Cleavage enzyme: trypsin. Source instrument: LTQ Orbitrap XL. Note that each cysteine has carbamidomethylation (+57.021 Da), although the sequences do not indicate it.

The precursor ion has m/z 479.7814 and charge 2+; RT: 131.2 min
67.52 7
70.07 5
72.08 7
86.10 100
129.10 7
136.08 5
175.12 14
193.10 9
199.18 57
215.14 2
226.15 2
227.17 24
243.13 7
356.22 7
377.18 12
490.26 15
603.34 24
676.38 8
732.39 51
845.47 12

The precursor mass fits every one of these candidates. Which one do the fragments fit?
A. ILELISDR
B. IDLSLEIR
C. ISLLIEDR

The peptide is ILELISDR (A).

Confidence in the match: confident
Labelled peaks: 86.10 L/I immonium, 175.12 y1, 199.18 a2, 215.14 int(LE-CO), 227.17 b2, 243.13 int(LE), 356.22 b3, 377.18 y3, 490.26 y4, 603.34 y5, 732.39 y6, 845.47 y7